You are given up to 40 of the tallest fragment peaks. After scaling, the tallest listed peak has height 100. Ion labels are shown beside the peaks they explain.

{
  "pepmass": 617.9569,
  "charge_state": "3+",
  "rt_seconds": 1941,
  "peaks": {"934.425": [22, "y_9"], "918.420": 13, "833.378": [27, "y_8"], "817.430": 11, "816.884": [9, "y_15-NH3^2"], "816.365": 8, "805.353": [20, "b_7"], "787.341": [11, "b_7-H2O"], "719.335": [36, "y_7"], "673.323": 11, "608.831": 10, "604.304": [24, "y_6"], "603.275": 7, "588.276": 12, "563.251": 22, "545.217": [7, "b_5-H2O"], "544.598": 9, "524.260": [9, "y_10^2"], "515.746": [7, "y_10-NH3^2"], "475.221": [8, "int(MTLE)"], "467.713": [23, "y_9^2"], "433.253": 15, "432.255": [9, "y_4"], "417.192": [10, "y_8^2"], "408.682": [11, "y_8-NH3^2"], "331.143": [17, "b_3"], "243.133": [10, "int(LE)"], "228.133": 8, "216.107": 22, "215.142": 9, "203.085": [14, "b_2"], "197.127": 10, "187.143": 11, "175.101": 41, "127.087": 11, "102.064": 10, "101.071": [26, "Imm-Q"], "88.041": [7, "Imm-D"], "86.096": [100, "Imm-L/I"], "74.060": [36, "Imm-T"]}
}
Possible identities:
  AMQMTLEITNN(deam)GDSAVR, probability 0.99
Elemental formula: C74H126N22O29S2
Mass error: -0.7 ppm
Share of listed intensity explained: 65%
Cleavages seen: 8 of 16
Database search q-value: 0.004
Species: Methylotuvimicrobium alcaliphilum
Observed mass: 1850.849 Da

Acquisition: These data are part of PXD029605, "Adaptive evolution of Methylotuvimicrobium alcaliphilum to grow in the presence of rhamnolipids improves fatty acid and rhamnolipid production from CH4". The sample derives from Methylotuvimicrobium alcaliphilum 20Z. Recorded for this sample: material: cells; medium: Pi medium with methane. Enzyme: trypsin. The data come from 6550 iFunnel Q-TOF LC/MS.